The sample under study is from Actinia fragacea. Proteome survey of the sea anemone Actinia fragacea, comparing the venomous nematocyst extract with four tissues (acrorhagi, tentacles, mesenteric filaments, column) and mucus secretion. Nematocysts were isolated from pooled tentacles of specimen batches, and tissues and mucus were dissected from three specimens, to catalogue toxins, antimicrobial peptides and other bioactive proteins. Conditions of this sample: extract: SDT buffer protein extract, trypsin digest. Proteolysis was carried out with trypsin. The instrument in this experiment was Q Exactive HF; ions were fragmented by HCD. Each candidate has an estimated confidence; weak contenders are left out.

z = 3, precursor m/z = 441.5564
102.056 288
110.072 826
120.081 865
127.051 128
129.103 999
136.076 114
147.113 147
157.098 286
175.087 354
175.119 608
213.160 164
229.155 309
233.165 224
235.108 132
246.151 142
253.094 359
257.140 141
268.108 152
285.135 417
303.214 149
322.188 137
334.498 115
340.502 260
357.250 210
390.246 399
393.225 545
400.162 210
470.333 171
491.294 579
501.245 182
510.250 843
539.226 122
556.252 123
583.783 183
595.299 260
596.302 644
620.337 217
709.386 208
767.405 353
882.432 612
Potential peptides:
1. [Carbamyl]-LFHDFETSKR (prob. 90%)
PTMs: carbamylation on the N-terminus
Theoretical neutral mass: 1321.6415 Da
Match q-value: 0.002
Source protein: Major antigen-like (LOC116302485, A0A6P8ILG1)
Neutral mass: 1321.647 Da
Peak assignments: 175.119 is y1 +R, 303.214 is y2 +K, 390.246 is y3 +S, 491.294 is y4 +T, 246.151 is y4++, 620.337 is y5 +E, 767.405 is y6 +F, 882.432 is y7 +D, 510.250 is y8++ +H, 340.502 is y8+++, 583.783 is y9++ +F, 157.098 is b1 +[Carbamyl]-L, 556.252 is b4 +FHD, 501.245 is y8-H2O++, 129.103 is a1, 253.094 is int HD, 257.140 is int FH-CO, 285.135 is int FH, 400.162 is int FHD, 102.056 is imm E, 110.072 is imm H, 120.081 is imm F